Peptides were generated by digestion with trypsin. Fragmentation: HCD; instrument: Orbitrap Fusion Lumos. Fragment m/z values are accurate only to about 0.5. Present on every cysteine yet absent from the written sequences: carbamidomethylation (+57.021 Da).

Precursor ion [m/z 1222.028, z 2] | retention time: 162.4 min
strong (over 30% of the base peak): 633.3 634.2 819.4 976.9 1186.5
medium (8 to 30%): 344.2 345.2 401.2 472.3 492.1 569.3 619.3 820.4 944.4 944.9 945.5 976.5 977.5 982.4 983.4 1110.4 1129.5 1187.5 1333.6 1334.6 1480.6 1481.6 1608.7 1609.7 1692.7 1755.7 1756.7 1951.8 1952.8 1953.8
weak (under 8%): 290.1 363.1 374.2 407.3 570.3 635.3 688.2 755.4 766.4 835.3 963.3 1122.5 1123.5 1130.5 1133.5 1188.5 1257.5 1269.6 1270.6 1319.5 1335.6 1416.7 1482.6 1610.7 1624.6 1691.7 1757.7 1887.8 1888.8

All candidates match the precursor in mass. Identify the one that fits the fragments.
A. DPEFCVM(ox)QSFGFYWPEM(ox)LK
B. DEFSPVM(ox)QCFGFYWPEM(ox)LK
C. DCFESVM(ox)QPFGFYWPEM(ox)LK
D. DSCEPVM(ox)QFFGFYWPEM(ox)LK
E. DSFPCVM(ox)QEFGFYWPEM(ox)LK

Candidate D. Matched fragment ions of the b and y series: 11 for A, 11 for B, 10 for C, 20 for D and 10 for E.

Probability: 0.99
Fragment annotation: b3 363.1, y3 407.3, b4 492.1, y5 633.3, y5 isotope 634.2, b6 688.2, y6 819.4, y6 isotope 820.4, b7 835.3, b8 963.3, y15 2+ 976.9, y7 982.4, y7 isotope 983.4, b9 1110.4, y8 1129.5, y8 isotope 1130.5, y9 1186.5, y9 isotope 1187.5, b10 1257.5, y10 1333.6, y10 isotope 1334.6, y11 1480.6, y11 isotope 1481.6, y12 1608.7, y12 isotope 1609.7, b13 1624.6, y13 1755.7, y13 isotope 1756.7, y15 1951.8, y15 isotope 1952.8